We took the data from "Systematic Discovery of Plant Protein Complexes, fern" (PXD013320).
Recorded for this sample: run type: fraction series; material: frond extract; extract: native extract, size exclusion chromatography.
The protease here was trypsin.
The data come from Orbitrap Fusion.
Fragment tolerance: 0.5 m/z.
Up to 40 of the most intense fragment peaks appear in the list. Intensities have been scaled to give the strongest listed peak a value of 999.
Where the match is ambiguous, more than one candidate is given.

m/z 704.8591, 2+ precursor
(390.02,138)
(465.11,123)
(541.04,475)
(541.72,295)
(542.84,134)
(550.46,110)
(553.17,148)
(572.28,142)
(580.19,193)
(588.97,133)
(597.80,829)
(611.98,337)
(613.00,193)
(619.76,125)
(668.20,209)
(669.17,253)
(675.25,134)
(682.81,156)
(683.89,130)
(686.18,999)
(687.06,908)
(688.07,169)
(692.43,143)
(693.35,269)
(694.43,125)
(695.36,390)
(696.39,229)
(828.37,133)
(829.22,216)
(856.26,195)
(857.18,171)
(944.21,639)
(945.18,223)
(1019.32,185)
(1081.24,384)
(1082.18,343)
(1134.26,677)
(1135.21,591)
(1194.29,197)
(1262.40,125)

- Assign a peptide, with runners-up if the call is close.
  TLLHDLYYDQK
Estimated probability: 99%

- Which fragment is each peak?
  y3 at 390.02, b4 at 465.11, y8++ at 541.04, y4 at 553.17, b5 at 580.19, y9++ at 597.80, b6-H2O at 675.25, b6 at 693.35, b6 M+1 at 694.43, parent-H2O++ at 695.36, y6 at 829.22, b7 at 856.26, y7 at 944.21, y7 M+1 at 945.18, b8 at 1019.32, y8 at 1081.24, b9 at 1134.26, b9 M+1 at 1135.21, y9 at 1194.29, b10 at 1262.40

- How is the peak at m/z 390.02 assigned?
  The annotation at m/z 390.02 is y3, which stands for the last 3 residues (DQK), charge 1+.

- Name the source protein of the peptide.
  Transaldolase (KP509_30G056600, A0A8T2R3M2), residues 106 to 116.